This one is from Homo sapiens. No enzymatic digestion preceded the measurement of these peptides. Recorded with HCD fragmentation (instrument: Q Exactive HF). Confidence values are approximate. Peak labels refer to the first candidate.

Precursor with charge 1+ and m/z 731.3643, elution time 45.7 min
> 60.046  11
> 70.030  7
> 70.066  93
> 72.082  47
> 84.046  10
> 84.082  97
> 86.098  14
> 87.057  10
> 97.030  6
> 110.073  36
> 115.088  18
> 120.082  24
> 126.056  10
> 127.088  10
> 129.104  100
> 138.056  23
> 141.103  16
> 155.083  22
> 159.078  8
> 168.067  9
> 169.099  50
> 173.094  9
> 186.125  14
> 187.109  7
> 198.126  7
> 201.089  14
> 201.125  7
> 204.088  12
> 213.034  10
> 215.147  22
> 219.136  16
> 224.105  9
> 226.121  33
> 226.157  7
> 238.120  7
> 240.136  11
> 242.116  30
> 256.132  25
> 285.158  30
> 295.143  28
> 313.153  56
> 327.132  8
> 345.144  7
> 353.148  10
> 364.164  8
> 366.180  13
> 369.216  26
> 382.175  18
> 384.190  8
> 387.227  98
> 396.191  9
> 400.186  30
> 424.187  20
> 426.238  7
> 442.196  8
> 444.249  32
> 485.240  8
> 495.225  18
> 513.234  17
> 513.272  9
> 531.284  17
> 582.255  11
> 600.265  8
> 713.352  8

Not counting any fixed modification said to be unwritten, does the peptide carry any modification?
No, none.

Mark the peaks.
219.136 [y2] | 387.227 [y4] | 444.249 [y5] | 531.284 [y6] | 201.089 [b2] | 345.144 [b4] | 442.196 [b5] | 513.234 [b6] | 600.265 [b7] | 201.125 [y2-H2O] | 369.216 [y4-H2O] | 426.238 [y5-H2O] | 513.272 [y6-H2O] | 327.132 [b4-H2O] | 424.187 [b5-H2O] | 495.225 [b6-H2O] | 582.255 [b7-H2O] | 173.094 [a2] | 485.240 [a6] | 713.352 [precursor-H2O] | 224.105 [int(SGP-H2O)] | 226.121 [int(GPA)] | 238.120 [int(PAS-H2O)] | 242.116 [int(SGP)] | 256.132 [int(PAS)] | 313.153 [int(SGPA)] | 60.046 [immonium S] | 70.066 [immonium P] | 84.046 [immonium E-H2O] | 86.098 [immonium L/I]

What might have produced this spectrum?
AESGPASL (firm, 99%)

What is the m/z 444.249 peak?
Assignment for m/z 444.249: y5, i.e. the last 5 residues (GPASL), charge 1+.